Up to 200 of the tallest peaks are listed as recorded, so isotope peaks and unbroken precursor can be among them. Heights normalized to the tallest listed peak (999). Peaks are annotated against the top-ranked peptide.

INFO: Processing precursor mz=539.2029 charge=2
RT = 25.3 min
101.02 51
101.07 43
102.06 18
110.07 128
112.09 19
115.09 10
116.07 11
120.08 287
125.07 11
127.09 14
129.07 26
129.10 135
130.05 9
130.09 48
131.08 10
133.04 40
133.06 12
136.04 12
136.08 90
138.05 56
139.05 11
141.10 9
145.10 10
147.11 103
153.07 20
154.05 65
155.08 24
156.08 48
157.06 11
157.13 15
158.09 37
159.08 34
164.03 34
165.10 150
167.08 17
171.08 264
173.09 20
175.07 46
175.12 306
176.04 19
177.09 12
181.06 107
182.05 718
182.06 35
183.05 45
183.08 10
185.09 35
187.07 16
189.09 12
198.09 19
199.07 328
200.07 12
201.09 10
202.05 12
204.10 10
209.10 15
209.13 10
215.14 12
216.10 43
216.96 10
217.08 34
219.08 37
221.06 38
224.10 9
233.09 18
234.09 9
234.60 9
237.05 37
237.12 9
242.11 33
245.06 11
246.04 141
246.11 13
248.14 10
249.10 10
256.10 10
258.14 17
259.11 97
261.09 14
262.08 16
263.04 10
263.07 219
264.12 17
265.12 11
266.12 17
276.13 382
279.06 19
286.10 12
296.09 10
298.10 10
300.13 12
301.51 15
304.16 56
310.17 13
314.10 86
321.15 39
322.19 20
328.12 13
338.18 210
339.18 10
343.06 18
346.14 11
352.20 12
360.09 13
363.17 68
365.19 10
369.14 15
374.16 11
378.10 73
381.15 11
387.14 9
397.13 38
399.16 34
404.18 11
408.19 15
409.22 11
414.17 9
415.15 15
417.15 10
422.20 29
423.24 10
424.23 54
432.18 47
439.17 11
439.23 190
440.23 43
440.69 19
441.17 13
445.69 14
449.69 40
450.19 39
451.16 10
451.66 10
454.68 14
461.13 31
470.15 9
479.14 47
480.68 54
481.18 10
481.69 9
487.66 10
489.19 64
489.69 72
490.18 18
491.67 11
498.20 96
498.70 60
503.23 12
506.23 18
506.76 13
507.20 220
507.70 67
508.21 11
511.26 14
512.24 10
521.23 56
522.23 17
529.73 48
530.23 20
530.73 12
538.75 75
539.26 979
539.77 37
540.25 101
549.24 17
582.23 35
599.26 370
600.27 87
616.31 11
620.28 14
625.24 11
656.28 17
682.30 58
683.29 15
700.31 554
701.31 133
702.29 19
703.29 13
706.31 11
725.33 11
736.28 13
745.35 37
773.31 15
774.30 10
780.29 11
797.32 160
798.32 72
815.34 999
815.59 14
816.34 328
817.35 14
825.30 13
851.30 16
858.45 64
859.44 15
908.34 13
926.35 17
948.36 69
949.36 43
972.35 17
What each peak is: 175.12 [y1] | 338.18 [y2] | 439.23 [y3] | 599.26 [y4] | 700.31 [y5] | 815.34 [y6] | 481.69 [y7++] | 263.07 [b2] | 378.10 [b3] | 158.09 [y1-NH3] | 321.15 [y2-NH3] | 422.20 [y3-NH3] | 682.30 [y5-H2O] | 683.29 [y5-NH3] | 797.32 [y6-H2O] | 399.16 [y6-H2O++] | 199.07 [b2-CH4SO] | 245.06 [b2-H2O] | 314.10 [b3-CH4SO] | 360.09 [b3-H2O] | 415.15 [b4-CH4SO] | 461.13 [b4-H2O] | 507.20 [precursor-CH4SO++] | 112.09 [imm(R-NH3)] | 133.04 [imm(C(cam))] | 136.08 [imm(Y)] | 200.07 [b2-CH4SO isotope] | 339.18 [y2 isotope] | 507.70 [precursor-CH4SO++ isotope] | 600.27 [y4 isotope] | 701.31 [y5 isotope] | 798.32 [y6-H2O isotope] | 816.34 [y6 isotope] | 817.35 [y6 2nd isotope]
Hits:
#1 DM[Oxidation]DTC[Carbamidomethyl]TYR: 0.99
Elemental formula: C41H64N12O18S2
Monoisotopic mass: 1076.3903 Da
Error: +0.9 ppm
Intensity explained: 41%
Cleavages seen: 7 of 7
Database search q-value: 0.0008
From protein: Methylmalonate-semialdehyde/malonate-semialdehyde dehydrogenase [acylating], mitochondrial (ALDH6A1, A0A8V0XYN4)
Species: Gallus gallus
Neutral mass: 1076.391 Da
Order taken from the database: none

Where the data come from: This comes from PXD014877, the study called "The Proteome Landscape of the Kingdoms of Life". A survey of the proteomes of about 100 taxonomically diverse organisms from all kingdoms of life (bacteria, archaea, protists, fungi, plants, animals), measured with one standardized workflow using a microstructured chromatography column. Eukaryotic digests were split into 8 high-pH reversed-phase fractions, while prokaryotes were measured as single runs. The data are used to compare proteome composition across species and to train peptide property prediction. Recorded for this sample: organism: Gallus gallus; fraction: high-pH fraction 7. Peptides were generated by digestion with trypsin. Fragmentation was carried out by HCD, with Q Exactive as the instrument.